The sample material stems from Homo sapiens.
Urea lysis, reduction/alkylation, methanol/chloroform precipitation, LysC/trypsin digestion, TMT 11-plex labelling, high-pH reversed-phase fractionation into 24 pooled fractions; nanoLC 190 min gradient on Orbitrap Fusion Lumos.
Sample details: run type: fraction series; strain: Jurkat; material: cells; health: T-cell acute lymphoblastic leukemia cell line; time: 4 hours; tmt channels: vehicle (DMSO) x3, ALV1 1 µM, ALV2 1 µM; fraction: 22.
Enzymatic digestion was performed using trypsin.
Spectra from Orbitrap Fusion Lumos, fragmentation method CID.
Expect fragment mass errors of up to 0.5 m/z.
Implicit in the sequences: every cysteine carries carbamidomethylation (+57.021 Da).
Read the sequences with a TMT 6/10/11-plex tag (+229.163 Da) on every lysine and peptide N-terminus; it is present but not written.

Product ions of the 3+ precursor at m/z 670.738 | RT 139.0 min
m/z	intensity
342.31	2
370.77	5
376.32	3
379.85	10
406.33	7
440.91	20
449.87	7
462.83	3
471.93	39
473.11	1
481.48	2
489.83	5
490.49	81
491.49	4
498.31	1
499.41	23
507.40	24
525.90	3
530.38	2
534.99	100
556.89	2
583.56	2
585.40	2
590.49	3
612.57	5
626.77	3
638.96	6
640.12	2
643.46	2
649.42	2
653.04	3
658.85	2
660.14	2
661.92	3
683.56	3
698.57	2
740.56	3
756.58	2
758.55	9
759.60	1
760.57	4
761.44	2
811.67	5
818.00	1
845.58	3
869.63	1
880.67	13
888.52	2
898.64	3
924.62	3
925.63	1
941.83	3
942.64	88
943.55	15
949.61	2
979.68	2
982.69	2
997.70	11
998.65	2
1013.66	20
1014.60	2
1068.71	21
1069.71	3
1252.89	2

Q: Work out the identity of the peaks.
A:
376.32 → y1 +K
590.49 → y3 +VD
758.55 → y5 +PA
379.85 → y5^2
845.58 → y6 +S
942.64 → y7 +P
471.93 → y7^2
1013.66 → y8 +A
507.40 → y8^2
556.89 → y9^2 +V
612.57 → b4
683.56 → b5 +A
811.67 → b7 +GA
898.64 → b8 +S
449.87 → b8^2
997.70 → b9 +V
499.41 → b9^2
1068.71 → b10 +A
534.99 → b10^2
1252.89 → b12 +PS
760.57 → b15^2 +PAV
643.46 → y4-18
924.62 → y7-18
880.67 → b8-18
440.91 → b8-18^2
979.68 → b9-18
490.49 → b9-18^2
525.90 → b10-18^2
759.60 → y5 M+1
925.63 → y7-18 M+1
943.55 → y7 M+1
998.65 → b9 M+1
1014.60 → y8 M+1
1069.71 → b10 M+1

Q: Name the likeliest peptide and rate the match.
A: GLLVAGASVAPSPAVDK (confidence 99%)

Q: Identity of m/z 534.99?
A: m/z 534.99 is labelled b10^2, which refers to the first 10 residues (GLLVAGASVA), charge 2+.

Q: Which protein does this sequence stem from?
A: Lysine-specific demethylase 5C (KDM5C, P41229), residues 952 to 968.

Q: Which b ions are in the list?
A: b4, b5, b7, b8, b9, b10, b12 and b15.

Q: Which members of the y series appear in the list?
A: y1, y3, y5, y6, y7, y8 and y9.